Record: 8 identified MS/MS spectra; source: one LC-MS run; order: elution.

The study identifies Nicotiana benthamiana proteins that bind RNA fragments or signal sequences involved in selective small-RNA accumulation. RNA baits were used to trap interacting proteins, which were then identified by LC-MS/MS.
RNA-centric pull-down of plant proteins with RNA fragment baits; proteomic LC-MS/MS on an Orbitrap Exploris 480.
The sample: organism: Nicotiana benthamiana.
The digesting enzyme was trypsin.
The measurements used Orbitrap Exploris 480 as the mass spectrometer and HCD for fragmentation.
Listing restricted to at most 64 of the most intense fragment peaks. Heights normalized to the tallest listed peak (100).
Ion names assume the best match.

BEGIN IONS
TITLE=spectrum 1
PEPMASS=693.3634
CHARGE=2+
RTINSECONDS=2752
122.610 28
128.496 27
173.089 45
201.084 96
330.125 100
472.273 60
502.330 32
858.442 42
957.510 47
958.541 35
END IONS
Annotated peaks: 173.089: a2; 201.084: b2; 330.125: b3; 472.273: y4; 858.442: y7; 957.510: y8
Leading candidate: AEEVVEEKPEVK (0.90)

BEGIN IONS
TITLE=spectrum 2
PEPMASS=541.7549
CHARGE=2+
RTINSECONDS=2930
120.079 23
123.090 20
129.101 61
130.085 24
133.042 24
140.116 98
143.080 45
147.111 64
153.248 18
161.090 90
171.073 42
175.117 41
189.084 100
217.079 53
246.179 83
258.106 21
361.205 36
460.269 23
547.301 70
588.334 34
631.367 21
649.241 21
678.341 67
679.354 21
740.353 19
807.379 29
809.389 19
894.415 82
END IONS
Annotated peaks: 129.101: y1-H2O; 130.085: y1-NH3; 147.111: y1; 161.090: a2; 171.073: b2-H2O; 189.084: b2; 217.079: int SE; 246.179: y2; 258.106: b3-H2O; 361.205: y3; 460.269: y4; 547.301: y5; 678.341: y6; 807.379: y7; 894.415: y8
Leading candidate: STSEMSVDVK (0.99)

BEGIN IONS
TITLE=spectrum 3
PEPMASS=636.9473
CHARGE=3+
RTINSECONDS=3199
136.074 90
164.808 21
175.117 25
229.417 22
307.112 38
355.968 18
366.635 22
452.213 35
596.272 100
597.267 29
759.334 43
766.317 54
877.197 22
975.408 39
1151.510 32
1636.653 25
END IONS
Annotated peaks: 136.074: imm. Y; 175.117: y1; 596.272: y6; 759.334: y7; 766.317: b6; 975.408: y9
Leading candidate: KSEYEEPASEYGSGYGR (0.90)

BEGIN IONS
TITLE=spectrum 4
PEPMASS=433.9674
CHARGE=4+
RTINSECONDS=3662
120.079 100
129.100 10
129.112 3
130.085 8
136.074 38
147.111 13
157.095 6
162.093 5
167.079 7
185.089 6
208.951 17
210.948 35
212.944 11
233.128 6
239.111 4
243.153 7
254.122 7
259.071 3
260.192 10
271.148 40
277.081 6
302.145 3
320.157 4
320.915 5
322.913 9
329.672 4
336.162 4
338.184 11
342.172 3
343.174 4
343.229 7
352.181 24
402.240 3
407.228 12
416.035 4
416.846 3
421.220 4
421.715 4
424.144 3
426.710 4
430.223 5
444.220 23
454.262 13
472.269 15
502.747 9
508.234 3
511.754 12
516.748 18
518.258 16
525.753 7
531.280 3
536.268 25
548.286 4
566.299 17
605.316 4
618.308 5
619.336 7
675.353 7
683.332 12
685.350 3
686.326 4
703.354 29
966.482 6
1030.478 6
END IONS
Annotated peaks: 120.079: imm. F; 129.100: y1-H2O; 129.112: a1; 130.085: y1-NH3; 136.074: imm. Y; 147.111: y1; 157.095: int PS-CO; 167.079: int PS-H2O; 185.089: int PS; 233.128: b4^2; 239.111: int TH; 243.153: a2; 254.122: b2-NH3; 259.071: int EM[+15.9949]-H2O; 260.192: y2; 271.148: b2; 277.081: int EM[+15.9949]; 336.162: int PTH; 342.172: y5^2; 343.174: b6-H2O^2; 343.229: y3-CH4SO; 352.181: b6^2; 407.228: y3; 444.220: b8^2; 472.269: y4-CH4SO; 516.748: b9-H2O^2; 518.258: y4-H2O; 525.753: b9^2; 536.268: y4; 548.286: b5-H2O; 566.299: b5; 619.336: y5-CH4SO; 683.332: y5; 685.350: b6-H2O; 686.326: b6-NH3; 703.354: b6; 966.482: y8-CH4SO; 1030.478: y8
Leading candidate: RNPPTHPSYFEM[+15.9949]IK (0.99)

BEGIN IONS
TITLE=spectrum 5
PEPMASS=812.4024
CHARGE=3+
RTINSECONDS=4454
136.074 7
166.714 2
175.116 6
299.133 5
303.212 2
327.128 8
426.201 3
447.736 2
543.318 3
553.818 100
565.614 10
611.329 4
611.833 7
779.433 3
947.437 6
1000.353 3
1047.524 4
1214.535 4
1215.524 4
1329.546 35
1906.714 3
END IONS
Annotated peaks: 136.074: imm. Y; 175.116: y1; 299.133: a2; 327.128: b2; 426.201: b3; 543.318: y5; 553.818: y10^2; 611.329: y11^2; 779.433: y7-NH3; 947.437: y17-NH3^2; 1214.535: b10; 1329.546: b11
Leading candidate: YYVVTDSRDDDPVNPRPGTLR (0.90)

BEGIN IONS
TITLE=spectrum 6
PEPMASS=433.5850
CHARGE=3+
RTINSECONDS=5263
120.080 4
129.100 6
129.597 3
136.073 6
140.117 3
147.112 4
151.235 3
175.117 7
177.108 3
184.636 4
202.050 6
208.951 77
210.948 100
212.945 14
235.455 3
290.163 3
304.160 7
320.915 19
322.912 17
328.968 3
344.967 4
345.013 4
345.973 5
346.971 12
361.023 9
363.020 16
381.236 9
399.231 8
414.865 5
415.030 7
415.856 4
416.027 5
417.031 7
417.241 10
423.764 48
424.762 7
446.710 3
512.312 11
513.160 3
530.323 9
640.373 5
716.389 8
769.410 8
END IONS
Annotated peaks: 175.117: y1; 304.160: y2; 399.231: b3; 417.241: y3; 512.312: b4; 530.323: y4; 640.373: b6; 716.389: y6; 769.410: b7
Leading candidate: RLELAGELLER (0.90)

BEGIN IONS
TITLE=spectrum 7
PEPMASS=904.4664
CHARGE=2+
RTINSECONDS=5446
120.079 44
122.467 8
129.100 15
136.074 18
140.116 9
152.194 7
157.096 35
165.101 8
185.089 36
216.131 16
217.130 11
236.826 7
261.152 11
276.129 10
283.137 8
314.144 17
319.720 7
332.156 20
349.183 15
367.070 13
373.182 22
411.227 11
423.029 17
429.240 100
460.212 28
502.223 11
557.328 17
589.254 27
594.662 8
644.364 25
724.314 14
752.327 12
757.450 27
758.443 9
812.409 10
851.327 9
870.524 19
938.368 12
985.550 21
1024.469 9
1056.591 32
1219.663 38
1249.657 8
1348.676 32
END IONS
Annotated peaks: 120.079: imm. F; 129.100: y1-H2O; 136.074: imm. Y; 157.096: a2; 185.089: b2; 216.131: int SK; 261.152: y2; 276.129: int FQ; 283.137: int PAN; 314.144: b3-H2O; 332.156: b3; 373.182: int PFQ; 411.227: y4-H2O; 429.240: y4; 460.212: b4; 502.223: int PFQE; 557.328: y5; 589.254: b5; 644.364: y6; 757.450: y7; 812.409: y14^2; 870.524: y8; 938.368: b8; 985.550: y9; 1056.591: y10; 1219.663: y11; 1348.676: y12
Leading candidate: SPFQEYADILSKPANK (0.99)

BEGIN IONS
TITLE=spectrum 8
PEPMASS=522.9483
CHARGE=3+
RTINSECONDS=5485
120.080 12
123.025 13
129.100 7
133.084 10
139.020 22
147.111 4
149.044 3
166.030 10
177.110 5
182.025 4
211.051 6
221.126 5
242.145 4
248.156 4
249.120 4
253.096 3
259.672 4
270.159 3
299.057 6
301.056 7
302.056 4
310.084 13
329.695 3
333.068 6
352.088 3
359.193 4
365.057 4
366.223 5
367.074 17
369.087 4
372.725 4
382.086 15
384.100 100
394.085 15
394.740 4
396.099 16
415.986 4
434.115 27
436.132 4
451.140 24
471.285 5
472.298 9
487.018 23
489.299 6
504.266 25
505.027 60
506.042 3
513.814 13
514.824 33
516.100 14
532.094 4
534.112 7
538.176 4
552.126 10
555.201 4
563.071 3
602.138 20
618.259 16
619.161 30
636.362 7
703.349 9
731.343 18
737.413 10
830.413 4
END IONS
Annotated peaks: 120.080: imm. F; 129.100: y1-H2O; 147.111: y1; 248.156: y2; 359.193: y3-NH3; 471.285: y4-H2O; 489.299: y4; 618.259: b6; 636.362: y5; 703.349: a7; 731.343: b7; 737.413: y6; 830.413: b8
Leading candidate: RMDASGLVTFLQTK (0.90)